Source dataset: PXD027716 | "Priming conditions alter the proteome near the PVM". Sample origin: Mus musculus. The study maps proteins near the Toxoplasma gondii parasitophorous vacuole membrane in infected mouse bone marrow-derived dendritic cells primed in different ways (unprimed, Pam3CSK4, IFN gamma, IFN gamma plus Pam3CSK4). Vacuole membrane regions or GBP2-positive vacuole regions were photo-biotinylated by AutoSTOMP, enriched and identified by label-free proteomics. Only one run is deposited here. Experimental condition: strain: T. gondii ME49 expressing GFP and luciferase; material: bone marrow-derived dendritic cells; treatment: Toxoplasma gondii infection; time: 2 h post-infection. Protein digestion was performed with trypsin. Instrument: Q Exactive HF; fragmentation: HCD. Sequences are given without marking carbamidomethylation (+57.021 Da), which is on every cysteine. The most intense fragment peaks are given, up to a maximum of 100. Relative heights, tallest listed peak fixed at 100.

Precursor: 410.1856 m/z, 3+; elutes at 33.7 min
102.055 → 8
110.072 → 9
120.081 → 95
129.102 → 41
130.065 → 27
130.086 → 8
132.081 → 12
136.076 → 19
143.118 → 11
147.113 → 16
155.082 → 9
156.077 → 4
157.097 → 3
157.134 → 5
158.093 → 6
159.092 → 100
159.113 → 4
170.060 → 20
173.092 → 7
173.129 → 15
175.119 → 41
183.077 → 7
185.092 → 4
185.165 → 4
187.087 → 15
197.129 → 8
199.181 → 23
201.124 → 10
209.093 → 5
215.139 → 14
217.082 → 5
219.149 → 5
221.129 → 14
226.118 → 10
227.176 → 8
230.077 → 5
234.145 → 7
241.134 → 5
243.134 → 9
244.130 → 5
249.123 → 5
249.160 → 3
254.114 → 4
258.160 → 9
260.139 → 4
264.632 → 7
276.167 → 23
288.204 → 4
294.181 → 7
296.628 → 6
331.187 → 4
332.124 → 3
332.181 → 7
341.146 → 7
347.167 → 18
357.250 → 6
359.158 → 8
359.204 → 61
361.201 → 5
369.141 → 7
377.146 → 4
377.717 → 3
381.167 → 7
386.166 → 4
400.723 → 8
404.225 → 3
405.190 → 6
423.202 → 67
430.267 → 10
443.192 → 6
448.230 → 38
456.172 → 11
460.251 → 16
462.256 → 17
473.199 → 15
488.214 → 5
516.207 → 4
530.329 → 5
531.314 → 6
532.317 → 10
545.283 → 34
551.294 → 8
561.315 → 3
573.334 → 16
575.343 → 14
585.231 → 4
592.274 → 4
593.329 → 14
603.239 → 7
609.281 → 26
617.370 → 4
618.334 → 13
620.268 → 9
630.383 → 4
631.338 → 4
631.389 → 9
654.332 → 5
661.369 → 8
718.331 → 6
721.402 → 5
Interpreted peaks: {"y1": 175.119, "y2": 276.167, "y3": 423.202, "y4": 609.281, "b2": 244.130, "b3": 359.158, "b4": 473.199, "b5": 620.268, "y1-NH3": 158.093, "y2-H2O": 258.160, "y3-CH4SO": 359.204, "y3-H2O": 405.190, "y4-CH4SO": 545.283, "y4-NH3^2+": 296.628, "b2-H2O": 226.118, "b3-H2O": 341.146, "b4-NH3": 456.172, "b5-NH3": 603.239, "a5": 592.274, "internal DNF": 377.146, "imm. F": 120.081, "imm. W": 159.092}
Proposed peptides:
1) DKDNFWM(ox)TR 99%
Elemental formula: C53H77N15O17S
Calculated mass: 1227.5343 Da
Precursor mass error: +0.6 ppm
Matched intensity: 44%
Backbone bonds with an ion: 7 of 8
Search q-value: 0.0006